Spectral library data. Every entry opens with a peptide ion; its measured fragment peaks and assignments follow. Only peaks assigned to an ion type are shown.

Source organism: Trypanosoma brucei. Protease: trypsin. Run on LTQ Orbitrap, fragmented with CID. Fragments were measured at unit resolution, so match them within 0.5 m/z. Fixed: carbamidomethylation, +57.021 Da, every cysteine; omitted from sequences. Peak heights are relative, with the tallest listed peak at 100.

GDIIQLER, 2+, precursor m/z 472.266
- [545.27 100] "y4"
- [658.48 60] "y5"
- [463.31 55] "precursor-H2O^2"
- [399.21 35] "b4"
- [417.33 33] "y3"
- [304.22 27] "y2"
- [640.28 21] "b6"
- [386.24 18] "y6^2"
- [285.98 17] "b3"
- [546.34 17] "y4+i"
- [527.31 17] "b5"
- [659.50 16] "y5+i"
- [769.34 16] "b7"
- [381.12 9] "b4-H2O"
- [175.14 7] "y1"
Estimated confidence: 99%

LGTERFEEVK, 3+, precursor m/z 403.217
- [538.97 100] "y9-H2O^2"
- [548.00 93] "y9^2"
- [472.75 53] "b8-H2O^2"
- [519.27 30] "y8^2"
- [246.19 22] "y2"
- [201.17 18] "b4^2"
- [229.06 12] "y2-NH3"
- [468.73 10] "y7^2"
- [481.81 7] "b8^2"
- [171.04 5] "b2"
- [147.11 2] "y1"
Estimated confidence: 98%

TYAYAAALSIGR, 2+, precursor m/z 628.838
- [619.40 100] "precursor-H2O^2"
- [432.31 66] "y4"
- [825.53 44] "b8"
- [345.30 42] "y3"
- [545.48 41] "y5"
- [616.48 36] "y6"
- [992.52 34] "y10"
- [921.50 27] "y9"
- [758.49 26] "y8"
- [570.49 22] "b5"
- [687.55 19] "y7"
- [894.54 18] "b9-H2O"
- [694.24 17] "b7-H2O"
- [336.28 14] "b3"
- [552.19 13] "b5-H2O"
- [617.45 13] "y6+i"
- [237.03 12] "a2"
Estimated confidence: 99%